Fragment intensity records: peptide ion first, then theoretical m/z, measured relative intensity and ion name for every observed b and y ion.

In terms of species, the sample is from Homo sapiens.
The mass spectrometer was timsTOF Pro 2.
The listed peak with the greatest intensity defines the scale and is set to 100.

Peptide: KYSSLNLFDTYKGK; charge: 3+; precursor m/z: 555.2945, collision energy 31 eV
332.229	56	y3
347.182	86	b6²⁺
356.187	36	y6²⁺
429.721	14	y7²⁺
466.230	28	b4
495.293	63	y4
534.772	90	b9²⁺
579.314	81	b5
596.340	65	y5
643.343	53	y11²⁺
693.357	52	b6
711.367	62	y6
759.385	38	b13²⁺
806.441	40	b7
858.436	100	y7
971.520	38	y8
1285.679	68	y11

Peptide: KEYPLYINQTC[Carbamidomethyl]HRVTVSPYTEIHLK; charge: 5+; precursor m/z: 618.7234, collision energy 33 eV
260.197	80	y2
370.719	98	y6²⁺
397.256	58	y3
397.708	83	b6²⁺
421.208	91	b3
500.777	83	y8²⁺
510.340	66	y4
518.261	84	b4
631.345	87	b5
639.382	97	y5
740.430	31	y6
794.408	64	b6
840.465	87	y14²⁺
903.493	72	y7
907.492	90	b7
952.478	15	b15²⁺
1000.546	43	y8
1021.535	32	b8
1087.578	14	y9
1149.594	100	b9
1175.586	65	b19²⁺

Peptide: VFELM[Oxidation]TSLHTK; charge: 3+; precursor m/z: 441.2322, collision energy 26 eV
248.160	70	y2
376.187	65	b3
385.219	100	y3
473.755	76	y8²⁺
489.271	43	b4
498.303	43	y4
585.336	47	y5
611.810	69	y10²⁺
686.383	81	y6
833.419	47	y7
946.503	56	y8
1075.545	71	y9